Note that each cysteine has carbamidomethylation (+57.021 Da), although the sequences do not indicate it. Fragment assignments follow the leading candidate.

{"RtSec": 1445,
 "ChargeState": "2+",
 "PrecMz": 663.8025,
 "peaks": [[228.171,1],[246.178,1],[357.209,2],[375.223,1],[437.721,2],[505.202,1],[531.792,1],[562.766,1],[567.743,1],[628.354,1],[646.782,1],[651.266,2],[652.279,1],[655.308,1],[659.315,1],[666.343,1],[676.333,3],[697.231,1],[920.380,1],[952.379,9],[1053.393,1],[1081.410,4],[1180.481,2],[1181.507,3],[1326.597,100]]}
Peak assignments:
y2	246.178
y3-18	357.209
y3	375.223
b5	651.266
y5-17	659.315
y5	676.333
y7	920.380
b7	952.379
b8	1081.410
b9	1180.481
Match: YSREDWDEVK [90%]
Modified residues: none; Theoretical neutral mass: 1325.5888 Da; Precursor mass error: +1.2 ppm; Matched intensity: 19%; Bonds covered: 5 of 9; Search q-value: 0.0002; Order not fixed by the main ion series: Y1-R3, E4-D5, W6-D7

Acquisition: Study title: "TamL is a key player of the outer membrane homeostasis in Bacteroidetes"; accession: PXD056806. Derived from Flavobacterium johnsoniae. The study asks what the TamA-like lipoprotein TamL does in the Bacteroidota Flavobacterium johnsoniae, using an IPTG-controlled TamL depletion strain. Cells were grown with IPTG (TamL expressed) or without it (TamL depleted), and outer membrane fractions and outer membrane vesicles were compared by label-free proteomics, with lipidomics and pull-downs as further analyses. The sample: medium: CYE medium. Digestion enzyme: trypsin. Spectra from timsTOF Pro.